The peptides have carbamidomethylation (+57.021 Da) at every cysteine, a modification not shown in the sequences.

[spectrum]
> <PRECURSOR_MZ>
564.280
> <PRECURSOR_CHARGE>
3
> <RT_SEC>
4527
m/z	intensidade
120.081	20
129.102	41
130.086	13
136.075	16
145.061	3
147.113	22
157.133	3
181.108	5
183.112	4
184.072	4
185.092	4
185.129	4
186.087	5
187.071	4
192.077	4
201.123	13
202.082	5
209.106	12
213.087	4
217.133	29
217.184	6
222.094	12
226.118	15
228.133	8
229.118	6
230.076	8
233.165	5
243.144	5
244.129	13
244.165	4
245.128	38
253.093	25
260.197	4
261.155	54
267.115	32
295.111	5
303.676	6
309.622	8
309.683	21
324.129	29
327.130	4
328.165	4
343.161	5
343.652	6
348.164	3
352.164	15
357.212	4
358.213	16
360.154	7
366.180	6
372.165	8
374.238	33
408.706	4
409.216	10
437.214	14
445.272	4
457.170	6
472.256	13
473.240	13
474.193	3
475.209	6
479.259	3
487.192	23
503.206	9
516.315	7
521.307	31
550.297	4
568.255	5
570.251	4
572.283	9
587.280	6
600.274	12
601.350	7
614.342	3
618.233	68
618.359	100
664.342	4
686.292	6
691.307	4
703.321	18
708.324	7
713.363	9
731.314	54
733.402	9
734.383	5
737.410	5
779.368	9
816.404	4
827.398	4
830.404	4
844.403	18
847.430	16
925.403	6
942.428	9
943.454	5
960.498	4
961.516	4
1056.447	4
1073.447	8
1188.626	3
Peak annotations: 147.113: y1; 261.155: y2; 374.238: y3; 521.307: y4; 618.359: y5; 309.683: y5++; 847.430: y7; 1188.626: y10; 295.111: b2; 503.206: b4; 618.233: b5; 309.622: b5++; 731.314: b6; 844.403: b7; 129.102: y1-H2O; 130.086: y1-NH3; 243.144: y2-H2O; 244.129: y2-NH3; 357.212: y3-NH3; 830.404: y7-NH3; 1056.447: b9-NH3; 267.115: a2; 475.209: a4; 703.321: a6; 816.404: a7; 185.092: int. DP-CO; 201.123: int. DI-CO; 202.082: int. ND-CO; 213.087: int. DP; 217.133: int. PF-CO; 228.133: int. LN; 229.118: int. DI; 230.076: int. ND; 245.128: int. PF; 253.093: int. HD; 324.129: int. AHD; 327.130: int. NDP; 343.161: int. LND; 358.213: int. PFL; 360.154: int. DPF; 372.165: int. YAH; 437.214: int. AHDI; 472.256: int. PFLN; 473.240: int. DPFL; 479.259: int. HDIL; 487.192: int. YAHD; 120.081: immonium F; 136.075: immonium Y
Candidates: {"MYAHDILNDPFLNK": "firm, 99%"}
Mods: none
Chemical formula: C77H115N19O22S
Calculated mass: 1689.8185 Da
Share of listed intensity explained: 74%
Backbone bonds with an ion: 10 of 13
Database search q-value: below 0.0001
Species: Streptococcus mutans
Neutral mass: 1689.818 Da

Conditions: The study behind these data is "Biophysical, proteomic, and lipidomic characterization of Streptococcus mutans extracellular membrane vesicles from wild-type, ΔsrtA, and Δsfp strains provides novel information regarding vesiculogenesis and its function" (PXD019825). Sampled organism(s): Streptococcus mutans serotype C. Experimental condition: material: cytoplasmic membrane; medium: Terleckyj defined medium; genotype: wild type. Enzyme used for proteolysis: trypsin. The spectra were recorded on Q Exactive HF.